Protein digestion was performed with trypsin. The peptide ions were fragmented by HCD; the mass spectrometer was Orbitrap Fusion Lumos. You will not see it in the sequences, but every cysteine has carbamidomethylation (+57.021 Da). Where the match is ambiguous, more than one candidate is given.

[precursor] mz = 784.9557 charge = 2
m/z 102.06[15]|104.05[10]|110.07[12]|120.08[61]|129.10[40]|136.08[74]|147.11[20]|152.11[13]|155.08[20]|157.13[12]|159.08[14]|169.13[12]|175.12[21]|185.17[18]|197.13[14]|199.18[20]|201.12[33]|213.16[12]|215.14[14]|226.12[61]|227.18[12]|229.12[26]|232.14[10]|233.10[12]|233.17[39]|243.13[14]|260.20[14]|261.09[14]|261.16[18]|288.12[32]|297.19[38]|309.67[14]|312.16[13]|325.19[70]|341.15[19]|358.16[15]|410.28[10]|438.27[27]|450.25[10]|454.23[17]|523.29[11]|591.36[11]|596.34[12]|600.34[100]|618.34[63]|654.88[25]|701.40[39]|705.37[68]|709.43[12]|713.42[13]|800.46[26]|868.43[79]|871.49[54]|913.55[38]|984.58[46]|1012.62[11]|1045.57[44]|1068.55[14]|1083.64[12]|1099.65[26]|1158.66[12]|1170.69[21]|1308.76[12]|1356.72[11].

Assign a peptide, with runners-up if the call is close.
IFPGAVISAIPQDLK
Estimated confidence: almost certain

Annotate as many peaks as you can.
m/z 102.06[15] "?"|104.05[10] "?"|110.07[12] "?"|120.08[61] "immonium F"|129.10[40] "y1-H2O"|136.08[74] "?"|147.11[20] "y1"|152.11[13] "?"|155.08[20] "?"|157.13[12] "?"|159.08[14] "?"|169.13[12] "?"|175.12[21] "?"|185.17[18] "?"|197.13[14] "?"|199.18[20] "?"|201.12[33] "?"|213.16[12] "?"|215.14[14] "?"|226.12[61] "internal PGA"|227.18[12] "?"|229.12[26] "?"|232.14[10] "?"|233.10[12] "?"|233.17[39] "a2"|243.13[14] "?"|260.20[14] "y2"|261.09[14] "?"|261.16[18] "b2"|288.12[32] "?"|297.19[38] "?"|309.67[14] "?"|312.16[13] "?"|325.19[70] "internal PGAV"|341.15[19] "internal PQD"|358.16[15] "?"|410.28[10] "?"|438.27[27] "internal PGAVI"|450.25[10] "?"|454.23[17] "internal IPQD"|523.29[11] "?"|591.36[11] "?"|596.34[12] "?"|600.34[100] "y5"|618.34[63] "?"|654.88[25] "y13^2"|701.40[39] "?"|705.37[68] "?"|709.43[12] "?"|713.42[13] "y6"|800.46[26] "?"|868.43[79] "?"|871.49[54] "y8"|913.55[38] "?"|984.58[46] "y9"|1012.62[11] "?"|1045.57[44] "?"|1068.55[14] "?"|1083.64[12] "y10"|1099.65[26] "?"|1158.66[12] "?"|1170.69[21] "?"|1308.76[12] "y13"|1356.72[11] "?".

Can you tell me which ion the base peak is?
The annotation at m/z 600.34 is y5, which stands for the last 5 residues (PQDLK), charge 1+.

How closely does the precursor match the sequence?
The calculated value is m/z 784.9560, and the resulting error is -0.3 ppm.

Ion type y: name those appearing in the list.
y1, y2, y5, y6, y8, y9, y10 and y13.